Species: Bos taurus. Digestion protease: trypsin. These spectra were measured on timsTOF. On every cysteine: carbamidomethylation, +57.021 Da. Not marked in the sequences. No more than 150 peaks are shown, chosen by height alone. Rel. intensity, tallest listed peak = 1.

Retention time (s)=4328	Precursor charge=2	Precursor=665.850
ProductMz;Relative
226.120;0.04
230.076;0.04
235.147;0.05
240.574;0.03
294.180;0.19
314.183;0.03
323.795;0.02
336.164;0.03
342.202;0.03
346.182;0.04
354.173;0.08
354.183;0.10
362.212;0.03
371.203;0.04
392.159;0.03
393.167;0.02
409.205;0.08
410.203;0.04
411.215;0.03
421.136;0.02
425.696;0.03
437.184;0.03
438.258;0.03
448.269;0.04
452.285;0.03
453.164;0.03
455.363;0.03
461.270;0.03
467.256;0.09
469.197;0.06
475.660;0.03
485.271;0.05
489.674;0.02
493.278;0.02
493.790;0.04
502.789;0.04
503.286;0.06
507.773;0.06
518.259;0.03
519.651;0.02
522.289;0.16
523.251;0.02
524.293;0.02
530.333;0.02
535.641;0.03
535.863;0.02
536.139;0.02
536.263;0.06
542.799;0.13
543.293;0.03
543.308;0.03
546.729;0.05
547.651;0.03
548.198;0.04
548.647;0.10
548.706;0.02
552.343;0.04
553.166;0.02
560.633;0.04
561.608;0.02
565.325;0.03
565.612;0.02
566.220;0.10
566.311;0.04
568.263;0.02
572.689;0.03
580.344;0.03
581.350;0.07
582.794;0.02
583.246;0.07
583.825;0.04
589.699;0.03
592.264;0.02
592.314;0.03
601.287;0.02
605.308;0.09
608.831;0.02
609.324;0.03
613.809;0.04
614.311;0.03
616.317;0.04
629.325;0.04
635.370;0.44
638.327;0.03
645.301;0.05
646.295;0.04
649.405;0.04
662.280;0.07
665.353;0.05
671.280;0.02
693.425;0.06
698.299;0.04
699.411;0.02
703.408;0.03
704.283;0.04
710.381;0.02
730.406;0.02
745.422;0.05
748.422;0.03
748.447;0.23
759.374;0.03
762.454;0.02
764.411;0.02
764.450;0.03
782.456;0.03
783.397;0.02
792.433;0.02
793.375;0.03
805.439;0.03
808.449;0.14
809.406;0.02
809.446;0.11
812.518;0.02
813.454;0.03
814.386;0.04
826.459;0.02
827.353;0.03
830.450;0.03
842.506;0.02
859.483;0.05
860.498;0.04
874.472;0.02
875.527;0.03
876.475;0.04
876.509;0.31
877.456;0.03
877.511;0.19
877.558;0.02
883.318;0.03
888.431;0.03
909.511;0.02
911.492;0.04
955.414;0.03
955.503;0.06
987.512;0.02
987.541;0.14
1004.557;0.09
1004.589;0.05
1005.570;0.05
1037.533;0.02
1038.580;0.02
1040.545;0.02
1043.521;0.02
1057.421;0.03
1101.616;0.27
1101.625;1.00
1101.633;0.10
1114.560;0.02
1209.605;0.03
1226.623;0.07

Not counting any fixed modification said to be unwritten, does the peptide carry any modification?
No, none.

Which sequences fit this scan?
NDPQQLLLDFK (almost certain)

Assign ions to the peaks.
230.076 is b2; 294.180 is y2; 342.202 is int(LLD); 354.173 is int(PQQ); 409.205 is y3; 437.184 is b4-H2O; 467.256 is int(PQQL); 493.790 is y8-H2O^2; 502.789 is y8^2; 522.289 is y4; 542.799 is y9-NH3^2; 566.220 is b5-NH3; 580.344 is int(PQQLL); 583.246 is b5; 608.831 is y10^2; 635.370 is y5; 693.425 is int(PQQLLL); 748.447 is y6; 809.406 is b7; 859.483 is y7-NH3; 876.509 is y7; 877.511 is y7 iso1; 987.541 is y8-NH3; 1004.589 is y8; 1037.533 is b9; 1101.633 is y9

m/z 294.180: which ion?
m/z 294.180 = y2; the last 2 residues (FK), charge 1+.

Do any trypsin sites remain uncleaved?
No, none.

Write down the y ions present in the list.
y2, y3, y4, y5, y6, y7, y8, y9 and y10.

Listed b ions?
b2, b5, b7 and b9.